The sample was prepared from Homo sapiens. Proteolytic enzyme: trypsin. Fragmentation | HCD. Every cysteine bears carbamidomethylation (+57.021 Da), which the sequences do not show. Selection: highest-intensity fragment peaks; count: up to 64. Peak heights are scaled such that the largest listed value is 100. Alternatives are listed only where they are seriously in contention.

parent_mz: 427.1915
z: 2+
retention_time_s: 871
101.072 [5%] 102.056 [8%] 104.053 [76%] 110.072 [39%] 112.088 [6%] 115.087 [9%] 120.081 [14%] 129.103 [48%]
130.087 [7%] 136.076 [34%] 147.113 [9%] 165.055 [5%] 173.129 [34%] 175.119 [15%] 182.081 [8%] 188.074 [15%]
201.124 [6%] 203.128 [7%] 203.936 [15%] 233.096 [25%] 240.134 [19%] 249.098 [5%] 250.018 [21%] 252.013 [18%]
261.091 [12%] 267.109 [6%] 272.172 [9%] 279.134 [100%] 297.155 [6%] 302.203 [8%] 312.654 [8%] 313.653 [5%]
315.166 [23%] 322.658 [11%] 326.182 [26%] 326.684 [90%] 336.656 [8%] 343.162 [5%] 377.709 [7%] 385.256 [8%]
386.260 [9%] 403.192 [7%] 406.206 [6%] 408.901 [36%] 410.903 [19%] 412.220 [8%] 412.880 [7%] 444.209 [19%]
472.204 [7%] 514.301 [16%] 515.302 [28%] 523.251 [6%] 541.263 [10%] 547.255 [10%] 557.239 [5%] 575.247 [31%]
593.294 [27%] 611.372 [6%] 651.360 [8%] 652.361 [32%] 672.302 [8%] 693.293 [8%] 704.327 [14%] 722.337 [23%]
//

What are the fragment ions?
- 102.06: imm E
- 104.05: imm M
- 136.08: imm Y
- 182.08: y1
- 233.10: a2
- 261.09: b2
- 279.13: y2
- 297.16: int EKG-H2O
- 315.17: int EKG
- 336.66: b6(2+)
- 412.22: int KGEP
- 444.21: int EKGE
- 547.26: a5
- 557.24: b5-H2O
- 575.25: b5
- 593.29: y5
- 672.30: b6
- 704.33: y6-H2O
- 722.34: y6

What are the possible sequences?
MEKGEPY
Probability: 0.85

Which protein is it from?
SWI/SNF-related matrix-associated actin-dependent regulator of chromatin subfamily E member 1 (SMARCE1, Q969G3), residues 164 to 170.